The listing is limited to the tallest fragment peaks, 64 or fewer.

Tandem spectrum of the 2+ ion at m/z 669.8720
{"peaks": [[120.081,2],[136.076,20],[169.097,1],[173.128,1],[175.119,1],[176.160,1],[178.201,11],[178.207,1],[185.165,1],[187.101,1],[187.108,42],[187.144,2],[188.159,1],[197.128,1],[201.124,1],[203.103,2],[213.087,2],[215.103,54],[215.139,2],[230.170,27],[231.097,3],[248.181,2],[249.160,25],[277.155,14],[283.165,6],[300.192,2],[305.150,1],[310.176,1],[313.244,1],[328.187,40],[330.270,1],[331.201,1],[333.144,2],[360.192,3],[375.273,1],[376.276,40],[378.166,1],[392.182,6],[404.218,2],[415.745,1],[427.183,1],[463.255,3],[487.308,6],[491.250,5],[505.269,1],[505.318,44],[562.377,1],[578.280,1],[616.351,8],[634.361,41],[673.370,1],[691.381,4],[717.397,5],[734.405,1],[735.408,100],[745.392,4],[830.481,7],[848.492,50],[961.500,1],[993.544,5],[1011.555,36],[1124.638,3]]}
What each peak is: 376.276 (y1 +K(tmt)), 505.318 (y2 +E), 634.361 (y3 +E), 735.408 (y4 +T), 848.492 (y5 +L), 1011.555 (y6 +Y), 1124.638 (y7 +I), 215.103 (b2 +DV), 328.187 (b3 +I), 491.250 (b4 +Y), 487.308 (y2-H2O), 616.351 (y3-H2O), 717.397 (y4-H2O), 830.481 (y5-H2O), 415.745 (y5-H2O²⁺), 993.544 (y6-H2O), 310.176 (b3-H2O), 187.108 (a2), 300.192 (a3), 463.255 (a4), 187.144 (int(LT-CO)), 197.128 (int(LT-H2O)), 203.103 (int(TE-CO)), 213.087 (int(TE-H2O)), 215.139 (int(LT)), 231.097 (int(TE)), 249.160 (int(IY-CO)), 277.155 (int(IY)), 136.076 (imm Y), 230.170 (whole tag)
Peptide matches:
- DVIYLTEEK(tmt) (almost certain, 99%)
Modified residues: a TMT 6/10/11-plex tag on K9; Formula: C58[13C]4H100N11[15N]O20; Calculated monoisotopic mass: 1337.7281 Da; From protein: Ubiquitin-protein ligase E3A (Ube3a, O08759); Organism: Mus musculus

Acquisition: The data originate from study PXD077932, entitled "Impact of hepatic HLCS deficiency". organism=Mus musculus. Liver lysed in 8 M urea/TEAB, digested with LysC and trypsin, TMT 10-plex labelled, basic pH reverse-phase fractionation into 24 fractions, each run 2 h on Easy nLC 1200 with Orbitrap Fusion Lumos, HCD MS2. Sample conditions: run type: fraction series; material: liver; genotype: Hlcs floxed; time: 24 h fasted; tmt mix: eGFP-injected control and iCre-injected Hlcs liver knockout; fraction: 10. The enzyme used for digestion was trypsin. The fragmentation method was HCD, and the measurements were made on Orbitrap Fusion Lumos.